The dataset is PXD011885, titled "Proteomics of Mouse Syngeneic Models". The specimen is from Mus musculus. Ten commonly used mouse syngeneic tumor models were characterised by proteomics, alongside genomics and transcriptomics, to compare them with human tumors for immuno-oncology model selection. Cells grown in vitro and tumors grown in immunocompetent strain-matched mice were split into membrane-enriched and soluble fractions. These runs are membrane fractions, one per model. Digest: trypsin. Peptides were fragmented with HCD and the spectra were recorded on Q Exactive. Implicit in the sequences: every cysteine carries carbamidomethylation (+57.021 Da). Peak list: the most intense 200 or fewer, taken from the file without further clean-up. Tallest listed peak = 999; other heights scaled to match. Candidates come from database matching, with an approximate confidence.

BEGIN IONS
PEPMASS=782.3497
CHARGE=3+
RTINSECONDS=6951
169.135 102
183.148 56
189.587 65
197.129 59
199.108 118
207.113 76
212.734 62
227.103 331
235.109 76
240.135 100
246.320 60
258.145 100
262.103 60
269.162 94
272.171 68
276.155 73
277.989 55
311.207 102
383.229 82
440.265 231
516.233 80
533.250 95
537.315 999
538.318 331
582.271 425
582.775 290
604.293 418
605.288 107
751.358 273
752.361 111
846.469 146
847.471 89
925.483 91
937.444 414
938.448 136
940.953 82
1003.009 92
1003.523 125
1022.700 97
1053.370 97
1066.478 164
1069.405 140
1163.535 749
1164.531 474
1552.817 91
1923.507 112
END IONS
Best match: YAFNEEEGELPEWFAQEEK
Match confidence: 0.99
Modifications: none | Molecular formula: C107H145N23O37 | Precursor mass error: +4.3 ppm | Backbone bonds with an ion: 9 of 18 | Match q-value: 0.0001 | Source protein: pre-rRNA 2'-O-ribose RNA methyltransferase FTSJ3 (Ftsj3, Q9DBE9) | Residues: 683-701 | Protein's organism: Mus musculus | Observed mass: 2344.027 Da | Stretches of unproven order: Y1-A2, F3-E9, Q16-E17, E18-K19
Fragment matches:
- y2 +EK, 276.16
- y4 +QE, 533.25
- y5 +A, 604.29
- y6 +F, 751.36
- y7 +W, 937.44
- y8 +E, 1066.48
- y9 +P, 1163.54
- y9++, 582.27
- b2 +YA, 235.11
- b9, 1069.41
- y2-H2O, 258.15
- y4-NH3, 516.23
- a2, 207.11
- PE-CO internal, 199.11
- PE internal, 227.10
- y9++ M+1, 582.78
- y6 M+1, 752.36
- y7 M+1, 938.45
- y9 M+1, 1164.53